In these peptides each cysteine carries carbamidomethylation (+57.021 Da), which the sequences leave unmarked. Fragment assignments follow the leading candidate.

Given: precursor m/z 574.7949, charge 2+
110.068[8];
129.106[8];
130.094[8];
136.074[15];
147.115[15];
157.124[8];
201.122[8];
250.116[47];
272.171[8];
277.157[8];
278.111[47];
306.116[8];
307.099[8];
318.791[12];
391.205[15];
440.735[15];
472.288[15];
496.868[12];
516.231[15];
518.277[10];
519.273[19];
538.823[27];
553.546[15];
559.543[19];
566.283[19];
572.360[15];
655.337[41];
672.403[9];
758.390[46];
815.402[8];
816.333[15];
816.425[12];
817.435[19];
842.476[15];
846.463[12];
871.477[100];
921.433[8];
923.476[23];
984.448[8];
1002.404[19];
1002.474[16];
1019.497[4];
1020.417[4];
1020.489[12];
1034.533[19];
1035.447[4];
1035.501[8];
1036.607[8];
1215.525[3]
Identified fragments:
m/z 147.115: y1
m/z 758.390: y6
m/z 871.477: y7
m/z 1034.533: y8
m/z 278.111: b2
m/z 1002.474: b8
m/z 250.116: a2
m/z 566.283: prec-NH3^2+
m/z 136.074: immonium Y
Call: NYLGRPWDK
Match confidence: 0.95
Not ruled out: none
Mods: none; Precursor mass error: -1.9 ppm; Backbone bonds with an ion: 4 of 8; Neutral mass: 1147.575 Da; Residues whose order the peaks leave open: G4-D8

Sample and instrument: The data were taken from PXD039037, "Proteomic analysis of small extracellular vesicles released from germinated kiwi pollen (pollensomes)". The sample originates from Actinidia chinensis. Extracellular vesicles (pollensomes) were isolated from the medium of kiwi pollen germinated in vitro and profiled by proteomics. The aim was to characterise the vesicle proteome and its markers such as ALIX homolog. Recorded for this sample: material: extracellular vesicles from pollen; treatment: germinated pollen; medium: germination medium (10% sucrose, boric acid, calcium nitrate). Protease: trypsin. The mass spectrometer was TripleTOF 6600.